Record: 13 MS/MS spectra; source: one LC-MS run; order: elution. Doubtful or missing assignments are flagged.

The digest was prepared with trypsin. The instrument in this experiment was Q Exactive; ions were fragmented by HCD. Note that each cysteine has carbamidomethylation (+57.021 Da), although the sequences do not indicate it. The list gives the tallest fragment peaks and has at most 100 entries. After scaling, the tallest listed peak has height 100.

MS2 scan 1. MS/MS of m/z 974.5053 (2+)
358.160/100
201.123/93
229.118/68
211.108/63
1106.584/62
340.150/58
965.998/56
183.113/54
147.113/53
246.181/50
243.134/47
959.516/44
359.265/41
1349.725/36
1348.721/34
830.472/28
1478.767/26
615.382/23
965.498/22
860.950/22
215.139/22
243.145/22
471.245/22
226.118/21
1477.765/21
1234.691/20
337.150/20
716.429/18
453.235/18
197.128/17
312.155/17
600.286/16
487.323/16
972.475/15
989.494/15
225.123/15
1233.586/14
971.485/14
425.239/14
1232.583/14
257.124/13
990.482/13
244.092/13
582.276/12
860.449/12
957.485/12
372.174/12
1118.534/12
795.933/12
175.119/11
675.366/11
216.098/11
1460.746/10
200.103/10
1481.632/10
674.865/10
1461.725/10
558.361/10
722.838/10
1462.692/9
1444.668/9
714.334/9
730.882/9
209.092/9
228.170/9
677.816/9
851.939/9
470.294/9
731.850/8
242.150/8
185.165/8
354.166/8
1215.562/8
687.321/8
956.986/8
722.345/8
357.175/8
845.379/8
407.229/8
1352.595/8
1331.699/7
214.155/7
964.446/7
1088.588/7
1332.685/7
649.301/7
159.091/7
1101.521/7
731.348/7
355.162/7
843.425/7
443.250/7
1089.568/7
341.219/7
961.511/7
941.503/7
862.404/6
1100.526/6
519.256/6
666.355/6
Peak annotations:
147.11: y1
246.18: y2
359.27: y3
487.32: y4
558.36: y5
615.38: y6
716.43: y7
830.47: y8
959.52: y9
1106.58: y10
1348.72: y12
674.87: y12 2+
1477.77: y13
795.93: y14 2+
860.45: y15 2+
229.12: b2
358.16: b3
471.25: b4
600.29: b5
714.33: b6
989.49: b8
1118.53: b9
1232.58: b10
731.35: b13 2+
228.17: y2-H2O
470.29: y4-NH3
407.23: y8-NH3 2+
941.50: y9-H2O
1089.57: y10-NH3
1331.70: y12-NH3
666.36: y12-NH3 2+
1460.75: y13-NH3
851.94: y15-NH3 2+
211.11: b2-H2O
340.15: b3-H2O
453.24: b4-H2O
582.28: b5-H2O
971.49: b8-H2O
972.48: b8-NH3
1100.53: b9-H2O
1215.56: b10-NH3
687.32: b12-NH3 2+
1444.67: b13-NH3
722.35: b13-H2O 2+
722.84: b13-NH3 2+
201.12: a2
443.25: a4
965.50: p-H2O 2+
966.00: p-NH3 2+
200.10: AQ internal
214.16: QL-CO internal
215.14: EL-CO internal
216.10: NT internal
225.12: EL-H2O internal
242.15: QL internal
243.13: EL internal
243.15: NK internal
244.09: EN internal
257.12: GAQ internal
341.22: QLV internal
354.17: ELE-H2O internal
357.18: LEN internal
372.17: ELE internal
519.26: ENKF internal
675.37: y12 2+ 13C
731.85: b13 2+ 13C
860.95: y15 2+ 13C
1101.52: b9-H2O 13C
1233.59: b10 13C
1349.73: y12 13C
1478.77: y13 13C
Top hit: EVELENKFENTGAQLVK [99%]
Mass error: +0.6 ppm
Share of listed intensity explained: 81%

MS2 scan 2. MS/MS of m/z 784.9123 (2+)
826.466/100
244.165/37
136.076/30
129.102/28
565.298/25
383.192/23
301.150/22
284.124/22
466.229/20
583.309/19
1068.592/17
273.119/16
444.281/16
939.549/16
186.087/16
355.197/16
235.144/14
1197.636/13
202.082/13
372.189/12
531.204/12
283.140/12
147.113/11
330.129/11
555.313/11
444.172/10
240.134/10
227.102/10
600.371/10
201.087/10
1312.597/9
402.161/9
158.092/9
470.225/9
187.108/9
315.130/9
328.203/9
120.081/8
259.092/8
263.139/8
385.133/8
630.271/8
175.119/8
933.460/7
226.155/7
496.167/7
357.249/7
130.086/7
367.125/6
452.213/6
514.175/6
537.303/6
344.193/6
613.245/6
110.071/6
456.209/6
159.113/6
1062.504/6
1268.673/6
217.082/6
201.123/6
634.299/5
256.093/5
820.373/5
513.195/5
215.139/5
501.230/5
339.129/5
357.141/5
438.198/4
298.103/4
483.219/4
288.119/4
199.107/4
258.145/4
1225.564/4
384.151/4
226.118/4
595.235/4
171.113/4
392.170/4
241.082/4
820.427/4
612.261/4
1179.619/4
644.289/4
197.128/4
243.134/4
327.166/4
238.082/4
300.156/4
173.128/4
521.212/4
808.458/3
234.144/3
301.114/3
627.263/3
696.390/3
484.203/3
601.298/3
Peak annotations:
147.11: y1
244.17: y2
357.25: y3
444.28: y4
600.37: y6
826.47: y8
939.55: y9
1068.59: y10
1197.64: y11
1268.67: y12
187.11: b2
301.15: b3
372.19: b4
501.23: b5
630.27: b6
129.10: y1-H2O
130.09: y1-NH3
226.16: y2-H2O
808.46: y8-H2O
1179.62: y11-H2O
283.14: b3-H2O
284.12: b3-NH3
483.22: b5-H2O
484.20: b5-NH3
612.26: b6-H2O
613.25: b6-NH3
159.11: a2
344.19: a4
273.12: SNA internal
315.13: NAE internal
330.13: AEE internal
383.19: PEGV internal
402.16: SNAE internal
444.17: NAEE internal
470.23: PEGVS internal
583.31: PEGVSL internal
Top hit: VSNAEEIPEGVSLPK [99%]
Mass error: +0.4 ppm
Share of listed intensity explained: 53%

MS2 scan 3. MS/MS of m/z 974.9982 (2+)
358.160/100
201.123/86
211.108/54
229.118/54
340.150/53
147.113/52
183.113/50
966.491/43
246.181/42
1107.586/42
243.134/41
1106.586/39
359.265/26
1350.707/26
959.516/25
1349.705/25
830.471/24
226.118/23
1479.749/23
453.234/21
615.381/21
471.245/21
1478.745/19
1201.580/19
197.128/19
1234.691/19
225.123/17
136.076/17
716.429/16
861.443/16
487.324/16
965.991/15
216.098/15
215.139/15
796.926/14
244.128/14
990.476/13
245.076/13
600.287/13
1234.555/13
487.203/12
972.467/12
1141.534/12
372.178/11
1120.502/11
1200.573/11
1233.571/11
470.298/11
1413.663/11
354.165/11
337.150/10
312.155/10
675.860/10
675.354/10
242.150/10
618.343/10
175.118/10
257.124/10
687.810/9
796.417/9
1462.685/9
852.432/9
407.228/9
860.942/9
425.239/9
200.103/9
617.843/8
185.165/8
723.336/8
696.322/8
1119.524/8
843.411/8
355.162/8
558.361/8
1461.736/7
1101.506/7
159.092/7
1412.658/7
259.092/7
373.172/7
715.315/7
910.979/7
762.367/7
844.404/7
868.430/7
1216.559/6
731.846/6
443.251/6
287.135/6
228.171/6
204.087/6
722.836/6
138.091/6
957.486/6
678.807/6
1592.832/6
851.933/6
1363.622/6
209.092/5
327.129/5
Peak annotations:
147.11: y1
246.18: y2
359.27: y3
487.32: y4
558.36: y5
615.38: y6
716.43: y7
830.47: y8
959.52: y9
1106.59: y10
617.84: y11 2+
1349.71: y12
675.35: y12 2+
1478.75: y13
796.42: y14 2+
860.94: y15 2+
229.12: b2
358.16: b3
471.25: b4
600.29: b5
715.32: b6
843.41: b7
990.48: b8
1119.52: b9
1233.57: b10
696.32: b12 2+
228.17: y2-H2O
470.30: y4-NH3
407.23: y8-NH3 2+
851.93: y15-H2O 2+
852.43: y15-NH3 2+
211.11: b2-H2O
340.15: b3-H2O
453.23: b4-H2O
972.47: b8-H2O
1101.51: b9-H2O
687.81: b12-NH3 2+
722.84: b13-H2O 2+
201.12: a2
443.25: a4
965.99: p-H2O 2+
966.49: p-NH3 2+
200.10: AQ internal
215.14: EL-CO internal
216.10: NT internal
225.12: EL-H2O internal
242.15: QL internal
243.13: EL internal
244.13: DK internal
245.08: ED internal
257.12: GAQ internal
354.17: ELE-H2O internal
355.16: EDK-H2O internal
372.18: ELE internal
373.17: EDK internal
487.20: ELED internal
618.34: y11 2+ 13C
675.86: y12 2+ 13C
723.34: b13-H2O 2+ 13C
861.44: y15 2+ 13C
1107.59: y10 13C
1350.71: y12 13C
1479.75: y13 13C
Top hit: EVELEDKFENTGAQLVK [99%]
Mass error: +1.5 ppm
Share of listed intensity explained: 76%

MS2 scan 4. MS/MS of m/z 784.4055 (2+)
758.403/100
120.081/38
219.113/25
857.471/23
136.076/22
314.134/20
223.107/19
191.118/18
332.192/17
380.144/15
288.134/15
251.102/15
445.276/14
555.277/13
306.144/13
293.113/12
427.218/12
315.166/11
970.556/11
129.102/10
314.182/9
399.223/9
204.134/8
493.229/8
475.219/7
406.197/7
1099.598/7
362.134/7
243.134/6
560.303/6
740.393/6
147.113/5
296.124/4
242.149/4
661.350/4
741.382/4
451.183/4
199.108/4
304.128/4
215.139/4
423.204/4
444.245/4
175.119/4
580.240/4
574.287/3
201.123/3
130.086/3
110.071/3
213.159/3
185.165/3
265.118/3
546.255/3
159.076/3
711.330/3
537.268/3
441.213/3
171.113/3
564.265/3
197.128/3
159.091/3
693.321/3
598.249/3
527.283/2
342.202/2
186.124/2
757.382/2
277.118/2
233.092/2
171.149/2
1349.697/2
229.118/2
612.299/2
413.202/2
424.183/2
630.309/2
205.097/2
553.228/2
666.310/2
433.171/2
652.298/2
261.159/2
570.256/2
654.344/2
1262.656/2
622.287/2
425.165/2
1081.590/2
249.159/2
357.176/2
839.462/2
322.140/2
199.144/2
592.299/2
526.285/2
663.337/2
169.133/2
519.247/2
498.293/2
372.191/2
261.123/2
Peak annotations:
147.11: y1
204.13: y2
332.19: y3
445.28: y4
560.30: y5
661.35: y6
758.40: y7
857.47: y8
970.56: y9
1099.60: y10
1262.66: y11
1349.70: y12
219.11: b2
306.14: b3
598.25: b5
711.33: b6
129.10: y1-H2O
130.09: y1-NH3
186.12: y2-H2O
314.18: y3-H2O
315.17: y3-NH3
740.39: y7-H2O
741.38: y7-NH3
839.46: y8-H2O
1081.59: y10-H2O
288.13: b3-H2O
580.24: b5-H2O
693.32: b6-H2O
191.12: a2
570.26: a5
159.08: AS internal
169.13: VP-CO internal
171.11: PT-CO internal
185.17: LV-CO internal
197.13: VP internal
199.11: PT internal
201.12: DI-CO internal
213.16: LV internal
215.14: EL-CO internal
223.11: SY-CO internal
229.12: DI internal
233.09: SY-H2O internal
242.15: IQ internal
243.13: EL internal
251.10: SY internal
265.12: YE-CO internal
293.11: YE internal
296.12: PTD-H2O internal
304.13: ASY-H2O internal
314.13: PTD internal
322.14: ASY internal
342.20: ELV internal
357.18: DIQ internal
362.13: SYE-H2O internal
380.14: SYE internal
406.20: YEL internal
413.20: VPTD internal
427.22: PTDI internal
451.18: ASYE internal
493.23: SYEL internal
555.28: PTDIQ internal
612.30: PTDIQG internal
120.08: Imm-F
136.08: Imm-Y
Top hit: FASYELVPTDIQGK [99%]
Mass error: +2.2 ppm
Share of listed intensity explained: 86%

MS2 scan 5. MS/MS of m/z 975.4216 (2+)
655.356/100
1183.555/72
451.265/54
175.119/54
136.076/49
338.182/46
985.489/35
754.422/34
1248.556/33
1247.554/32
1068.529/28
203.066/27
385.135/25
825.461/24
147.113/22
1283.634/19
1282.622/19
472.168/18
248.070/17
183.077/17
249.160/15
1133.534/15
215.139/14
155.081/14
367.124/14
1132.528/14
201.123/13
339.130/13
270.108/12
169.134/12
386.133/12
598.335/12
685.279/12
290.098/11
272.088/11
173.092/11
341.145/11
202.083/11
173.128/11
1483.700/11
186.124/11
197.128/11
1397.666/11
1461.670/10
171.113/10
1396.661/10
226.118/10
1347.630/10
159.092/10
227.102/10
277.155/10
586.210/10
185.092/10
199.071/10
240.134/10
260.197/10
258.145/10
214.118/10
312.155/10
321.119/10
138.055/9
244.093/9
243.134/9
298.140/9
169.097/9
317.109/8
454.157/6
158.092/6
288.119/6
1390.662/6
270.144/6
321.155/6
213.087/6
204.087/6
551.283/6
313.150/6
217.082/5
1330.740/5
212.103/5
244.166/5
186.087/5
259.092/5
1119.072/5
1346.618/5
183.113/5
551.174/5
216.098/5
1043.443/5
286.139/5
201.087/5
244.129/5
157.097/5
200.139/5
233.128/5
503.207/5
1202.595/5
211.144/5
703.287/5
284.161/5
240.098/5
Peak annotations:
175.12: y1
338.18: y2
451.27: y3
598.34: y4
655.36: y5
754.42: y6
825.46: y7
985.49: y8
1132.53: y9
1247.55: y10
1346.62: y11
201.09: b2
288.12: b3
703.29: b7
158.09: y1-NH3
321.16: y2-NH3
1068.53: y9-CH4SO
1183.56: y10-CH4SO
1282.62: y11-CH4SO
1396.66: y12-CH4SO
1483.70: y13-CH4SO
183.08: b2-H2O
270.11: b3-H2O
385.14: b4-H2O
472.17: b5-H2O
586.21: b6-H2O
685.28: b7-H2O
173.09: a2
157.10: VG internal
171.11: AV internal
186.12: NV-CO internal
202.08: SN internal
203.07: SD internal
214.12: NV internal
249.16: LY-CO internal
272.09: SDS-H2O internal
277.16: LY internal
290.10: SDS internal
317.11: DSN internal
136.08: Imm-Y
1133.53: y9 13C
1248.56: y10 13C
1283.63: y11-CH4SO 13C
1397.67: y12-CH4SO 13C
Top hit: EASDSNVDM(ox)CAVGFLYR [99%]
Mass error: -0.4 ppm
Share of listed intensity explained: 67%

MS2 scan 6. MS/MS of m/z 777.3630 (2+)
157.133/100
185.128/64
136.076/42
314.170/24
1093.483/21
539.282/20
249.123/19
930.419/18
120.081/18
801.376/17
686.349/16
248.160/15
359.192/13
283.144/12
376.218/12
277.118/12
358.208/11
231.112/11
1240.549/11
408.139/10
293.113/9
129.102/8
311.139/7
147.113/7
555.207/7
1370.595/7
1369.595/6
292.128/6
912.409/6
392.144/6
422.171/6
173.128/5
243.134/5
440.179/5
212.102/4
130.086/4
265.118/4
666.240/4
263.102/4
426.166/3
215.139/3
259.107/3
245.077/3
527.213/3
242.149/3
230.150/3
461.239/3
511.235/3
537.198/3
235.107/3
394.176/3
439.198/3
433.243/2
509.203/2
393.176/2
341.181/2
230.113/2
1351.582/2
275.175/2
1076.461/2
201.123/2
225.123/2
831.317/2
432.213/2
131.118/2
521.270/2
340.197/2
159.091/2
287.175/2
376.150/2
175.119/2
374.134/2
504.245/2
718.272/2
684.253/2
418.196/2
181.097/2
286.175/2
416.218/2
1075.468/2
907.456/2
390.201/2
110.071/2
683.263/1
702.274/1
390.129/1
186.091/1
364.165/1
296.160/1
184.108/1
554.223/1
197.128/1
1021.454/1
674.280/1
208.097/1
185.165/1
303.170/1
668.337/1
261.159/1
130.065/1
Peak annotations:
147.11: y1
248.16: y2
376.22: y3
539.28: y4
686.35: y5
801.38: y6
930.42: y7
1093.48: y8
1240.55: y9
1369.60: y10
185.13: b2
314.17: b3
461.24: b4
129.10: y1-H2O
130.09: y1-NH3
230.15: y2-H2O
358.21: y3-H2O
359.19: y3-NH3
521.27: y4-H2O
668.34: y5-H2O
912.41: y7-H2O
1075.47: y8-H2O
1076.46: y8-NH3
1351.58: y10-H2O
296.16: b3-H2O
157.13: a2
286.18: a3
433.24: a4
212.10: QT-H2O internal
215.14: IE-CO internal
225.12: IE-H2O internal
230.11: QT internal
235.11: DF-CO internal
243.13: IE internal
245.08: ED internal
249.12: EF-CO internal
259.11: EF-H2O internal
263.10: DF internal
265.12: YE-CO internal
277.12: EF internal
283.14: FY-CO internal
292.13: YQ internal
293.11: YE internal
311.14: FY internal
374.13: EDF-H2O internal
390.13: YED-H2O internal
390.20: IEF internal
392.14: EDF internal
393.18: YQT internal
408.14: YED internal
422.17: EFY-H2O internal
426.17: DFY internal
439.20: FYQ internal
440.18: EFY internal
554.22: DFYQ internal
555.21: FYED internal
120.08: Imm-F
136.08: Imm-Y
1370.60: y10 13C
Top hit: AIEFYEDFYQTK [99%]
Mass error: +1.8 ppm
Share of listed intensity explained: 87%

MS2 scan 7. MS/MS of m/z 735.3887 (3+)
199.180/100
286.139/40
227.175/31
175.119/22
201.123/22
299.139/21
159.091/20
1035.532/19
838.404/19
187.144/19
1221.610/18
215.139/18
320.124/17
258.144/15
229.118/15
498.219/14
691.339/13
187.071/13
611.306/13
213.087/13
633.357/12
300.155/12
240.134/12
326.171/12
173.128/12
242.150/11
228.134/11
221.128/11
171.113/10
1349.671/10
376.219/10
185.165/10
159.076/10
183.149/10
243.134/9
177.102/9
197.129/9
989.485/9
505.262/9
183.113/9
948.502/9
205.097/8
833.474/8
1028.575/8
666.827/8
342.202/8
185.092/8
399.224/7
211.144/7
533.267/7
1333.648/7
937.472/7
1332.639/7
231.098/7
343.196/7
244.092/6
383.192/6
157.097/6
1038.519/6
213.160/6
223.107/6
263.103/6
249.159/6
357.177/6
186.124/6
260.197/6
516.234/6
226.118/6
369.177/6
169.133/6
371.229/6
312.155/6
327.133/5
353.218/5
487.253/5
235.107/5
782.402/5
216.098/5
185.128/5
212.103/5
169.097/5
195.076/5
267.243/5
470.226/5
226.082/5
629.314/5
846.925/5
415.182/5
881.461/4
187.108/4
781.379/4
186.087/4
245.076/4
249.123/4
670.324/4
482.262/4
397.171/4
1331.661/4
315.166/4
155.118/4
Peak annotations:
376.22: y3
505.26: y4
633.36: y5
833.47: y7
948.50: y8
1035.53: y9
1221.61: y10
611.31: y10 2+
1349.67: y11
782.40: y13 2+
846.93: y14 2+
989.49: y17 2+
227.18: b2
342.20: b3
399.22: b4
258.14: y2-NH3
487.25: y4-H2O
1331.66: y11-H2O
1332.64: y11-NH3
666.83: y11-NH3 2+
838.40: y14-NH3 2+
199.18: a2
371.23: a4
286.14: LDG internal
300.16: GLE internal
343.20: TIQ internal
415.18: DGLE internal
159.09: Imm-W
1333.65: y11-NH3 13C
Top hit: LLDGLETIQWSDSIKETQK [99%]
Mass error: +3.2 ppm
Share of listed intensity explained: 42%

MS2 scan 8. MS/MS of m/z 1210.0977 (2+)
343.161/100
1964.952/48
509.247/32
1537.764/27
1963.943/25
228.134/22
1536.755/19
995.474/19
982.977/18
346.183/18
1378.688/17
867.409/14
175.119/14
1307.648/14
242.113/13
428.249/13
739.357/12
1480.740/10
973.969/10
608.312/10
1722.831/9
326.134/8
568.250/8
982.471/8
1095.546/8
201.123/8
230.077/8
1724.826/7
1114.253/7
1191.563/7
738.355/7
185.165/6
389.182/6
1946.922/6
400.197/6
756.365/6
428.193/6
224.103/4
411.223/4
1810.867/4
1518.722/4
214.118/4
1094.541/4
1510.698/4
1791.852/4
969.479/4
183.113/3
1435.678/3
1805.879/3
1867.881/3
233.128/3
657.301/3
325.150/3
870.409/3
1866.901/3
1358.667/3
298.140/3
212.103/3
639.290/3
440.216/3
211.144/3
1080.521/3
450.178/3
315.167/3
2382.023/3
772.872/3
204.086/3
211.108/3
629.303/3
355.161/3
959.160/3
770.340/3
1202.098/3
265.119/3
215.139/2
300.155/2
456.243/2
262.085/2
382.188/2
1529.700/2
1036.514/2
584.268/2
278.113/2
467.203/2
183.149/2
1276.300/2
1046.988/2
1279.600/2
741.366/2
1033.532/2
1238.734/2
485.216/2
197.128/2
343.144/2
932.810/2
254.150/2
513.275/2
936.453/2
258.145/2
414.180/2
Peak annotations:
175.12: y1
346.18: y3
509.25: y4
608.31: y5
739.36: y6
867.41: y7
995.47: y8
1094.54: y9
1307.65: y11
1378.69: y12
1536.76: y14
1722.83: y15
1866.90: y17
1963.94: y18
982.47: y18 2+
228.13: b2
343.16: b3
456.24: b4
1191.56: y10-NH3
1791.85: y16-H2O
1946.92: y18-NH3
973.97: y18-NH3 2+
211.11: b2-NH3
325.15: b3-H2O
326.13: b3-NH3
315.17: a3
428.25: a4
183.15: IP-CO internal
211.14: IP internal
214.12: VN internal
224.10: PGS-H2O internal
230.08: ND internal
242.11: PGS internal
428.19: PGSW internal
440.22: NDIP internal
485.22: PGSWG internal
982.98: y18 2+ 13C
1537.76: y14 13C
1964.95: y18 13C
Top hit: LNDIPGSWGTAVNVQQMVYGNR [99%]
Mass error: +2.4 ppm
Share of listed intensity explained: 72%

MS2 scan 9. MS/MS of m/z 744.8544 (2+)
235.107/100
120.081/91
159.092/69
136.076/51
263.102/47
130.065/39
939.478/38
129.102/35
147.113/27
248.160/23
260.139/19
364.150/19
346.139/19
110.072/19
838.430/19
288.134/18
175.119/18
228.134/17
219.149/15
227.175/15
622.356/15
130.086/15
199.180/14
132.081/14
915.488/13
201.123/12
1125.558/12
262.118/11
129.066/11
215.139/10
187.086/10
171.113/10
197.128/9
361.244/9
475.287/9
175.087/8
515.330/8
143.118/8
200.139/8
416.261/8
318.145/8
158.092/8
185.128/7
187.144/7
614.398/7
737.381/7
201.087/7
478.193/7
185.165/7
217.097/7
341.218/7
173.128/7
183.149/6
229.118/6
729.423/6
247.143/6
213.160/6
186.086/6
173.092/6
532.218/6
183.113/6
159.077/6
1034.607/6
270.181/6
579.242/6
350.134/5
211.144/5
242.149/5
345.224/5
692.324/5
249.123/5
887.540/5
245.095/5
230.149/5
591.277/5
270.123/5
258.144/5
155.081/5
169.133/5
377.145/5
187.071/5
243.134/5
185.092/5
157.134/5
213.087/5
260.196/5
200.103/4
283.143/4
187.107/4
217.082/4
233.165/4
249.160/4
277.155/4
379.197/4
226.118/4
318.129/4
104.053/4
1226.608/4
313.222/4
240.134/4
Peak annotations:
147.11: y1
248.16: y2
361.24: y3
475.29: y4
622.36: y5
737.38: y6
838.43: y7
939.48: y8
1125.56: y9
1226.61: y10
263.10: b2
364.15: b3
129.10: y1-H2O
130.09: y1-NH3
230.15: y2-H2O
245.10: b2-H2O
346.14: b3-H2O
532.22: b4-H2O
235.11: a2
187.14: LT-CO internal
197.13: LT-H2O internal
200.14: NL-CO internal
215.14: LT internal
217.08: TD internal
228.13: NL internal
249.12: FT internal
260.14: TW-CO internal
262.12: FN internal
270.12: TW-H2O internal
288.13: TW internal
318.13: TTD internal
377.15: DFN internal
478.19: TDFN internal
120.08: Imm-F
159.09: Imm-W
Top hit: DFTWTTDFNLTK [99%]
Mass error: +0.7 ppm
Share of listed intensity explained: 57%

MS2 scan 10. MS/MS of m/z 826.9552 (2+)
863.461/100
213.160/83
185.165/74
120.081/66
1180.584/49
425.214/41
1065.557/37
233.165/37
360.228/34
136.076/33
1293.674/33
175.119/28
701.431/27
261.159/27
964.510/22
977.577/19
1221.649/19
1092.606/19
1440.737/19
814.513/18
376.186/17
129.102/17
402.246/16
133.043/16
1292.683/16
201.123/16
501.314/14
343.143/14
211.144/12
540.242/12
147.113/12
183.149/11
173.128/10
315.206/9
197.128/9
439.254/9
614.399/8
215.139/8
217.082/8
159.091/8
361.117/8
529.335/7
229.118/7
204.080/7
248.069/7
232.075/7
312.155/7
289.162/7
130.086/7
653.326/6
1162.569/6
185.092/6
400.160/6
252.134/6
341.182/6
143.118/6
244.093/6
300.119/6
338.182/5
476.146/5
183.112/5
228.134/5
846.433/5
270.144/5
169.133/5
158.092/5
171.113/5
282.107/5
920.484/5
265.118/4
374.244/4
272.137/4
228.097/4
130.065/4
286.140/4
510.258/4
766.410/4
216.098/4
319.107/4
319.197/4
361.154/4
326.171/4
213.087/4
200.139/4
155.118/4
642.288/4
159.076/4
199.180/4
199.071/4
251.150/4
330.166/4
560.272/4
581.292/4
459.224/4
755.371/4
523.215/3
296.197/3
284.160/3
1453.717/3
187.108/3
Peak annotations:
175.12: y1
338.18: y2
425.21: y3
540.24: y4
653.33: y5
766.41: y6
863.46: y7
964.51: y8
1065.56: y9
1180.58: y10
1293.67: y11
1440.74: y12
213.16: b2
360.23: b3
158.09: y1-NH3
523.22: y4-NH3
846.43: y7-NH3
1162.57: y10-H2O
185.17: a2
183.15: PL-CO internal
199.07: DT-H2O internal
211.14: PL internal
217.08: DT internal
229.12: LD internal
233.17: IF-CO internal
261.16: IF internal
312.16: LDT-H2O internal
330.17: LDT internal
374.24: IFL internal
376.19: FLD internal
439.25: PLID internal
120.08: Imm-F
136.08: Imm-Y
Top hit: VIFLDTTPLIDSYR [90%]
Mass error: +8.3 ppm
Share of listed intensity explained: 62%
Another precursor seems to contribute: LSCAEDYLSLVLNR, charge 2, m/z 826.92; its peaks: b2 201.12, y2 289.16, b3 361.15, y3 402.25, y4 501.31, y5 614.40, y6 701.43, y7 814.51, y8 977.58, y9 1092.61, y10 1221.65, y11 1292.68

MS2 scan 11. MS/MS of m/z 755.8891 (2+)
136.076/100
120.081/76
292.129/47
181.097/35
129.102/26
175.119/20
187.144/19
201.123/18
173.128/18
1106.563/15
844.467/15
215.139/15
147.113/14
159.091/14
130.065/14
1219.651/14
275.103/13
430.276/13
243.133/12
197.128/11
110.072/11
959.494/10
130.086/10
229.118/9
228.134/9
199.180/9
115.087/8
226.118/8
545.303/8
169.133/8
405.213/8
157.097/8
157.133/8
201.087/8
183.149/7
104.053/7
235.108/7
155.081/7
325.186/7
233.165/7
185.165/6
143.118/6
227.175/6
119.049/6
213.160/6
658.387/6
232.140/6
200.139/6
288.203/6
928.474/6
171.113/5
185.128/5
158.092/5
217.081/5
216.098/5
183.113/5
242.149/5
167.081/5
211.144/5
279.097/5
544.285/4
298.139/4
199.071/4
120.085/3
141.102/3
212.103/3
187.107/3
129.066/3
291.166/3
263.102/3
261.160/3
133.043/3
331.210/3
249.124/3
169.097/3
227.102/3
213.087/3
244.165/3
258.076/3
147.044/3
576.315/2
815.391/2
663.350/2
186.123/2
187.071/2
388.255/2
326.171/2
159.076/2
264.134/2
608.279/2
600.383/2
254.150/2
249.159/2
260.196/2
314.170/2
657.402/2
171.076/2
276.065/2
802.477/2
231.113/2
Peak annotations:
175.12: y1
232.14: y2
331.21: y3
430.28: y4
545.30: y5
658.39: y6
844.47: y7
959.49: y8
1106.56: y9
1219.65: y10
292.13: b2
405.21: b3
158.09: y1-NH3
275.10: b2-NH3
264.13: a2
129.10: VG-CO internal
157.10: VG internal
201.12: LD-CO internal
229.12: LD internal
233.17: LF-CO internal
235.11: FD-CO internal
242.15: QL internal
261.16: LF internal
263.10: FD internal
314.17: DVV internal
120.08: Imm-F
136.08: Imm-Y
159.09: Imm-W
Top hit: YQLFDWLDVVGR [99%]
Mass error: +1.3 ppm
Share of listed intensity explained: 52%

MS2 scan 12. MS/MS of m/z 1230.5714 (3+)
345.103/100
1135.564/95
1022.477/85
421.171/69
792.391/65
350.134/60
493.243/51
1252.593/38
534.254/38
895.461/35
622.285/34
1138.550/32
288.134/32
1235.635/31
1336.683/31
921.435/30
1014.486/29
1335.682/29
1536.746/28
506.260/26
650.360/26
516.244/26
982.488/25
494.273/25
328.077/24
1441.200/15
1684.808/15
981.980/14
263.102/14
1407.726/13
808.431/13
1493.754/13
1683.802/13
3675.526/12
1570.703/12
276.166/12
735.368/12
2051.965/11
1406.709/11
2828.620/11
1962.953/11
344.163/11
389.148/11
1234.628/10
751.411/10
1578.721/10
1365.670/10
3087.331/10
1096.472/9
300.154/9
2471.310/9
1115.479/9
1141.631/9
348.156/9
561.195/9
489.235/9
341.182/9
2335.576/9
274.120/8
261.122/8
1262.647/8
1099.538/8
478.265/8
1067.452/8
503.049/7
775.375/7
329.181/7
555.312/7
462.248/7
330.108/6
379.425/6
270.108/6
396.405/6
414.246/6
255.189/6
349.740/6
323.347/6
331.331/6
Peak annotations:
276.17: y2
494.27: y4
650.36: y6
751.41: y7
808.43: y8
895.46: y9
1138.55: y11
1252.59: y12
1365.67: y13
1536.75: y15
1683.80: y16
345.10: b3
328.08: b3-NH3
329.18: GTAV internal
344.16: VM(ox)P internal
348.16: PYS internal
489.24: DIPY internal
1684.81: y16 13C
Top hit: DNDIPYSWGTAVNVM(ox)PMVFGNLNNESGTGVAFTR [50%]; alternatively DNDIPYSWGTAVNVMPM(ox)VFGNLNNESGTGVAFTR [40%]

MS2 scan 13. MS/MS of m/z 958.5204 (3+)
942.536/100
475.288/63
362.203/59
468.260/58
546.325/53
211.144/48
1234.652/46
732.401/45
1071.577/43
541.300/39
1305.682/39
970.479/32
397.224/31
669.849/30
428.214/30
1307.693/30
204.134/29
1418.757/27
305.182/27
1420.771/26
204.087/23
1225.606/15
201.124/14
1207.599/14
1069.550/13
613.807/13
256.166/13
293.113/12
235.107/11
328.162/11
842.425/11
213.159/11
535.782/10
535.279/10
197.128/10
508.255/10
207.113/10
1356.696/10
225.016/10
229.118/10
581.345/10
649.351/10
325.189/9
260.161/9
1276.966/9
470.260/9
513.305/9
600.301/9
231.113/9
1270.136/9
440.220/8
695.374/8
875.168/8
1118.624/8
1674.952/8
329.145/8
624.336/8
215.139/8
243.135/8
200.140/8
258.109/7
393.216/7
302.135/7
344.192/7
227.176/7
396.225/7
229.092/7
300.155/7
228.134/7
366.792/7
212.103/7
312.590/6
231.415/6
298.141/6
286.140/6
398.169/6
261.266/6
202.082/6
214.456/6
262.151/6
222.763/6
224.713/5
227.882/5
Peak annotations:
204.13: y2
305.18: y3
362.20: y4
475.29: y5
546.33: y6
732.40: y7
942.54: y9
1071.58: y10
1234.65: y11
1305.68: y12
1418.76: y13
256.17: b3
428.21: b5
541.30: b6
842.43: b9
970.48: b10
1069.55: b11
1356.70: b14
344.19: y4-H2O
624.34: b7-H2O
695.37: b8-H2O
1225.61: b13-H2O
513.31: a6
197.13: LT-H2O internal
200.14: QV-CO internal
201.12: SL internal
207.11: AY-CO internal
211.14: PI internal
213.16: LV internal
215.14: LT internal
228.13: QV internal
229.12: LD internal
235.11: AY internal
258.11: EQ internal
286.14: LDG internal
293.11: YE internal
300.16: ALD internal
302.14: TAE internal
329.15: AEQ internal
397.22: PIW internal
468.26: PIWA internal
581.35: PIWAI internal
Top hit: AALDGLTAEQVSSLVIAYEPIWAIGTGK [99%]
Mass error: +6.0 ppm
Share of listed intensity explained: 71%